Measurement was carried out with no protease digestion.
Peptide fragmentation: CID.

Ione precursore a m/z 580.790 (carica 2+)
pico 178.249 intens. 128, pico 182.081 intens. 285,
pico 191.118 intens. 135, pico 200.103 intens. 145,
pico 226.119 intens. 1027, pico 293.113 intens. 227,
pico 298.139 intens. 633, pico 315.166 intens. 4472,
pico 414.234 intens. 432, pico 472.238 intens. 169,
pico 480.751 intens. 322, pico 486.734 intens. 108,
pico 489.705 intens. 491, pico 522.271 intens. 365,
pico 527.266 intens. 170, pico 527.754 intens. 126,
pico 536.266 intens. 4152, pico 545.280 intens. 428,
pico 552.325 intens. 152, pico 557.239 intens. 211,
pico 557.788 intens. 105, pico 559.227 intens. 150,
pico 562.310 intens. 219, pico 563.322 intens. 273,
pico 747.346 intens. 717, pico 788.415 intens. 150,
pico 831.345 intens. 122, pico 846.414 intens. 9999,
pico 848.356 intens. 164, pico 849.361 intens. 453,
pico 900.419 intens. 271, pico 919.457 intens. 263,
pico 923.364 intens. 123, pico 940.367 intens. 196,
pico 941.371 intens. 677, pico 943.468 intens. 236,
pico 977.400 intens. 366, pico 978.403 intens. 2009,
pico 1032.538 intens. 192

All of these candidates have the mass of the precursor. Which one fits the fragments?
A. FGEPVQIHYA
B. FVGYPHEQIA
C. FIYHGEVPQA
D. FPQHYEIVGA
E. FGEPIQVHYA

FIYHGEVPQA, labeled C. Matched b and y ions: 1 for A, 1 for B, 8 for C, 1 for D and 1 for E.

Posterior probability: 0.99
Peak annotations: 315.17 y(3) +PQA | 414.23 y(4) +V | 900.42 y(8) | 747.35 b(6) | 846.41 b(7) +V | 943.47 b(8) +P | 472.24 b(8)++ | 536.27 b(9)++ +Q | 200.10 y(2)-H2O | 298.14 y(3)-NH3 | 527.27 b(9)-H2O++ | 527.75 b(9)-NH3++ | 226.12 internal PQ